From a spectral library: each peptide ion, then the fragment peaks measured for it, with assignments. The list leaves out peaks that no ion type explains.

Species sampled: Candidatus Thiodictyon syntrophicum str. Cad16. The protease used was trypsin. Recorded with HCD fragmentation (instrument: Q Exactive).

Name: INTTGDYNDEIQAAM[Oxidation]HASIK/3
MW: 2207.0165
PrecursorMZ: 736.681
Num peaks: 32
129.102 12 y1-H2O
130.086 24 y1-NH3
136.076 31 imm. Y
147.113 31 y1
200.140 10 a2
211.108 23 b2-NH3
216.098 25 internal NT
228.134 100 b2
230.077 10 internal ND
329.182 24 b3
347.228 35 y3
359.120 11 internal NDE
418.266 28 y4
555.325 33 y5
638.363 12 y6-CH4SO
702.359 12 y6
709.399 28 y7-CH4SO
773.397 32 y7
780.435 34 y8-CH4SO
844.434 70 y8
857.908 32 y16-CH4SO++
889.902 40 y16++
908.495 28 y9-CH4SO
940.428 25 y17++
955.475 26 y9-NH3
972.495 62 y9
990.950 24 y18++
991.455 43 y18++ M+1
1021.583 12 y10-CH4SO
1085.577 36 y10
1105.449 10 b10-H2O
1214.611 10 y11
Probability: 99%

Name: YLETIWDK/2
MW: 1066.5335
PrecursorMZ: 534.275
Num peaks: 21
129.102 5 y1-H2O
136.076 100 imm. Y
147.113 4 y1
159.092 10 imm. W
215.139 2 internal TI
244.128 3 y2-H2O
249.159 94 a2
262.140 16 y2
277.154 16 b2
300.170 3 internal IW
302.113 4 internal WD
326.171 11 internal LET-H2O
344.181 5 internal LET
415.197 2 internal IWD
448.218 42 y3
561.303 5 y4
602.313 3 b5-H2O
662.352 16 y5
773.384 10 y6-H2O
791.393 49 y6
904.475 17 y7
Probability: 99%